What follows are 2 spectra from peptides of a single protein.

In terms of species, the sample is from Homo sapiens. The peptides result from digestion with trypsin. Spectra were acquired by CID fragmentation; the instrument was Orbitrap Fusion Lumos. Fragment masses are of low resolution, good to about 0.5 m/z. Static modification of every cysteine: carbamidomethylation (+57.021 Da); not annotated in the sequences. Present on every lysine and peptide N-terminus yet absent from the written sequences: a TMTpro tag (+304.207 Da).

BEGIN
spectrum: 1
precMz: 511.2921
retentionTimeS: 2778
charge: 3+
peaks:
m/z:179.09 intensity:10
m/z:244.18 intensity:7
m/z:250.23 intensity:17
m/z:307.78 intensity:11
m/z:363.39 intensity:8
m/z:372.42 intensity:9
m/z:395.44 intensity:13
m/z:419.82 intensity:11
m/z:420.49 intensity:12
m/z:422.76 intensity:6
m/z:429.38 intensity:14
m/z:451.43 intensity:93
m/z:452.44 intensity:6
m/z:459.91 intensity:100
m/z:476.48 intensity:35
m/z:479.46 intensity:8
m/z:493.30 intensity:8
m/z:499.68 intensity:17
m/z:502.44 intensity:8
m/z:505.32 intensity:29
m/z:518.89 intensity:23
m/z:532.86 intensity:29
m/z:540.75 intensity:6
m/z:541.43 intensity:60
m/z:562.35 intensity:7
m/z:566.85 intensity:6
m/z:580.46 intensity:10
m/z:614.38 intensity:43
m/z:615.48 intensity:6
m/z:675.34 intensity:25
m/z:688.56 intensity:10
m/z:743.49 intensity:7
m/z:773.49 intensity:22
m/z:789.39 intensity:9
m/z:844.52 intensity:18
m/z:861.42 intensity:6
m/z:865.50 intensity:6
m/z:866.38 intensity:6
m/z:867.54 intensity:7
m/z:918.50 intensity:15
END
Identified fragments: 451.43: y1, 614.38: y2, 307.78: y2 2+, 743.49: y3, 372.42: y3 2+, 429.38: y4 2+, 562.35: b2, 675.34: b3, 789.39: b4, 395.44: b4 2+, 918.50: b5, 459.91: b5 2+, 541.43: b6 2+, 505.32: precursor-H2O 3+, 452.44: y1 isotope, 615.48: y2 isotope
Proposed sequence: EQLNEYK
Confidence: 0.98

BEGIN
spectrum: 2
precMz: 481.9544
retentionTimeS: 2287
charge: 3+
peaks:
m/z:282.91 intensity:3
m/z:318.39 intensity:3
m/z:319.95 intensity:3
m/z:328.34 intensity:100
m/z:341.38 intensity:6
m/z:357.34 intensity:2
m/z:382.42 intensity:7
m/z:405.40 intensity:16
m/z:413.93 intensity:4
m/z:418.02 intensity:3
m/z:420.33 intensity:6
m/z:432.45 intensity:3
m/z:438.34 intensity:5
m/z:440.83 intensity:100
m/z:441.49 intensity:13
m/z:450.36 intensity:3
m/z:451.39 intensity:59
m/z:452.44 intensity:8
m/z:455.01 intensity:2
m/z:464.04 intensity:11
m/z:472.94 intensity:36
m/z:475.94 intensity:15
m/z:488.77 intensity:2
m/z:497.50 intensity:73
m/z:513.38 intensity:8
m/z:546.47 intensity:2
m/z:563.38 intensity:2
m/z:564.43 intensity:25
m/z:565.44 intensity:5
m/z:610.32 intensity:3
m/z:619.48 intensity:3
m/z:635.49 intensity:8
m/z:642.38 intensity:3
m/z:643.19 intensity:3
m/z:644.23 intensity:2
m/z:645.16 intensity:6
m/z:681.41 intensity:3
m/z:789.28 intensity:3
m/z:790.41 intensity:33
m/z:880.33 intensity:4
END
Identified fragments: 451.39: y1, 564.43: y2, 635.49: y3, 382.42: y4 2+, 418.02: y5 2+, 610.32: b3, 681.41: b4, 341.38: b4 2+, 405.40: b5 2+, 440.83: b6 2+, 497.50: b7 2+, 546.47: y2-H2O, 475.94: precursor-H2O 3+, 452.44: y1 isotope, 565.44: y2 isotope
Proposed sequence: M(+15.99)SAAQALK
Confidence: 0.99

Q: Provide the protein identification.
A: Plectin (PLEC, Q15149).